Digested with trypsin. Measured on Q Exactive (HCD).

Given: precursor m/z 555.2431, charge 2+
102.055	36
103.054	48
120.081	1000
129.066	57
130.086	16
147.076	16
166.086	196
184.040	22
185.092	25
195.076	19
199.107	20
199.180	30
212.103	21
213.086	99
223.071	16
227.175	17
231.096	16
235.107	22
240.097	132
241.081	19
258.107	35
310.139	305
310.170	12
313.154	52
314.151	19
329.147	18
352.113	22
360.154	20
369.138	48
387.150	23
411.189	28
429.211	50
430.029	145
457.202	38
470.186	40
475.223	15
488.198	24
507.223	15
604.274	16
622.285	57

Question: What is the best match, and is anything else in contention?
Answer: EQETPPDFF - 0.99

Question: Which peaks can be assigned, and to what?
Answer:
  166.086 y1
  313.154 y2
  622.285 y5
  258.107 b2
  387.150 b3
  488.198 b4
  507.223 y4-H2O
  604.274 y5-H2O
  240.097 b2-H2O
  241.081 b2-NH3
  369.138 b3-H2O
  470.186 b4-H2O
  102.055 a1
  185.092 internal PD-CO
  199.107 internal TP
  213.086 internal PD
  231.096 internal ET
  310.139 internal PPD
  360.154 internal PDF
  411.189 internal TPPD
  120.081 F immonium

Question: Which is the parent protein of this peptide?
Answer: Extracellular serine/threonine protein kinase FAM20C (FAM20C, Q8IXL6), residues 292 to 300.

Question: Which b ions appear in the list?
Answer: b2, b3 and b4.

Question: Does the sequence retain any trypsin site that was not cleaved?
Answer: No.